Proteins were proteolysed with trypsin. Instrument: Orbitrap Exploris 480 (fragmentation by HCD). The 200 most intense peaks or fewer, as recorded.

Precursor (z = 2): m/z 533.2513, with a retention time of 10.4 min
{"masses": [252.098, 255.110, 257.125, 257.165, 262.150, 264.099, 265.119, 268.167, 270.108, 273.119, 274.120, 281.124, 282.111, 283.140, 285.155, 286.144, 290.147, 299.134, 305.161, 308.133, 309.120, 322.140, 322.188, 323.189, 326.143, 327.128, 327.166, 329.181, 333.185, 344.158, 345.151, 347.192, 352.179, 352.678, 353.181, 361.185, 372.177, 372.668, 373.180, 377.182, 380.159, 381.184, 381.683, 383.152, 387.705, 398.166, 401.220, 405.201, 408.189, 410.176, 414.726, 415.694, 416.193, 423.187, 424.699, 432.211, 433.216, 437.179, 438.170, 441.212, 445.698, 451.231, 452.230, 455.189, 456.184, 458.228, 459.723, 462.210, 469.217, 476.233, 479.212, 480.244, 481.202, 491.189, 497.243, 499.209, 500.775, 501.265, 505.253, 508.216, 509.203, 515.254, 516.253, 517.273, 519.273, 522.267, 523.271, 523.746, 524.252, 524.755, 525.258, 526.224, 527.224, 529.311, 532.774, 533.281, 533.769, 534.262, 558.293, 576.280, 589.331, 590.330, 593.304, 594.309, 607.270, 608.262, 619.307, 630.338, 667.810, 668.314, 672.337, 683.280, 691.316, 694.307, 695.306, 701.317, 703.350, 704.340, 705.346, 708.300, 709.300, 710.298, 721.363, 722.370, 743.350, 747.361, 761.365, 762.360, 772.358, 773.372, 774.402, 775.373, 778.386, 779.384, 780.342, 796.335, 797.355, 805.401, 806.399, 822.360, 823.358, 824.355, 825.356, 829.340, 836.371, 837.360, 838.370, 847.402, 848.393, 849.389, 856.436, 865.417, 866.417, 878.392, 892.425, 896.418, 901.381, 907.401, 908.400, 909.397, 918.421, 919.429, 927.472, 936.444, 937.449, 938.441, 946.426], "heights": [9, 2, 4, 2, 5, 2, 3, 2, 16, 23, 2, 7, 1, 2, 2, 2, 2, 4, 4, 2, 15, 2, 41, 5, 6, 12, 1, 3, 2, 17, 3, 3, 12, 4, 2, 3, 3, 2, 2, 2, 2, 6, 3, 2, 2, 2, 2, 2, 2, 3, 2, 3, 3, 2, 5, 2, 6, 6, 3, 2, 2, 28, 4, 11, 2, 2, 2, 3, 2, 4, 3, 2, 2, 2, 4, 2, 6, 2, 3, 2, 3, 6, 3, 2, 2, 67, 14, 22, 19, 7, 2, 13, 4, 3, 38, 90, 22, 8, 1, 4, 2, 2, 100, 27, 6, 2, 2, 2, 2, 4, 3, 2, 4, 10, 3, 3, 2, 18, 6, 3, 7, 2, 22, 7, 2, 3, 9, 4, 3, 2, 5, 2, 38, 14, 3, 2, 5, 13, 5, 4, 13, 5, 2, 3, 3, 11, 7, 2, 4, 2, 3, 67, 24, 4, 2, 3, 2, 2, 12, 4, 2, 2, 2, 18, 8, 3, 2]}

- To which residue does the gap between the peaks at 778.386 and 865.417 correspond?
  The residue matching the gap of 87.031 is serine (S), residue mass 87.032.

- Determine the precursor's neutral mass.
  Evaluating 2 × (m/z − 1.00728) gives 1064.488 Da.

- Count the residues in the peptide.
  Peptide length = 10 residues.

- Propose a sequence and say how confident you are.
  EASGQAAEFR - very high, 99%

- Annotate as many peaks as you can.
    322.19 y2
  451.23 y3
  522.27 y4
  593.30 y5
  721.36 y6
  361.19 y6²⁺
  778.39 y7
  865.42 y8
  433.22 y8²⁺
  305.16 y2-NH3
  576.28 y5-NH3
  703.35 y6-H2O
  704.34 y6-NH3
  352.18 y6-H2O²⁺
  761.37 y7-NH3
  381.18 y7-NH3²⁺
  847.40 y8-H2O
  848.39 y8-NH3
  424.70 y8-NH3²⁺
  459.72 y9-H2O²⁺
  270.11 b3-H2O
  327.13 b4-H2O
  455.19 b5-H2O
  526.22 b6-H2O
  255.11 internal-SGQ-H2O
  257.13 internal-GQA
  273.12 internal-SGQ
  344.16 internal-ASGQ
  274.12 internal-SGQ 13C
  323.19 y2 13C
  352.68 y6-H2O²⁺ 13C
  353.18 y6-H2O²⁺ 13C2
  381.68 y7-NH3²⁺ 13C
  452.23 y3 13C
  523.27 y4 13C
  527.22 b6-H2O 13C
  594.31 y5 13C
  705.35 y6-NH3 13C
  722.37 y6 13C
  779.38 y7 13C
  849.39 y8-NH3 13C
  866.42 y8 13C